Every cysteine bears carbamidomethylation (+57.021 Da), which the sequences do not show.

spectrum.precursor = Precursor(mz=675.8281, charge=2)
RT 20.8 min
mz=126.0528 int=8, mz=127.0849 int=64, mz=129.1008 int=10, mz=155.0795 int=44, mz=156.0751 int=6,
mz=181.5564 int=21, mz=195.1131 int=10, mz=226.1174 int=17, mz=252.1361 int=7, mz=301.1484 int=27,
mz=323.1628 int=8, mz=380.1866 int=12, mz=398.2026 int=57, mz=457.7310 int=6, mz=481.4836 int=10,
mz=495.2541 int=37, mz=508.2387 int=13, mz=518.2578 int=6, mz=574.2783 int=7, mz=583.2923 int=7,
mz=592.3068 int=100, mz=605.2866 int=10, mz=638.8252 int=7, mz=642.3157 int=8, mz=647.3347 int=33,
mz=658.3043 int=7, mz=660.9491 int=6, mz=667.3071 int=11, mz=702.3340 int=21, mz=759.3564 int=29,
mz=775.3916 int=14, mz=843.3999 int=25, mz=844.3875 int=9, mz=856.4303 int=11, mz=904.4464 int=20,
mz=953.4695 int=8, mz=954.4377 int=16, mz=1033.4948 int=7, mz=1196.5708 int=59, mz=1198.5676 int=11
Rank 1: GPPQQGGHPPPPQG - near certain
Modifications: none
Elemental formula: C59H87N19O18
Protein: Salivary acidic proline-rich phosphoprotein 1/2 (PRH1, P02810)
Measured neutral mass: 1349.642 Da
Order taken from the database: G1-P2, G6-H8, Q13-G14
Peaks accounted for:
y3: 301.15
y4: 398.20
y5: 495.25
y6: 592.31
y9: 843.40
y12: 1196.57
b2: 155.08
b3: 252.14
b4: 380.19
b5: 508.24
b8: 759.36
b10: 953.47
b12++: 574.28
y10-NH3: 954.44
b11-NH3: 1033.49
a2: 127.08
precursor-NH3++: 667.31
internal PP: 195.11
internal PQ: 226.12

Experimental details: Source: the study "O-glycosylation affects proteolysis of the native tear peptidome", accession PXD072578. Derived from Homo sapiens. Recorded for this sample: material: tear fluid; extract: endogenous peptides (10 kDa filtrate). Keep in mind that nobody digested this sample with a protease before measuring it. Which instrument and fragmentation? Orbitrap Eclipse and HCD.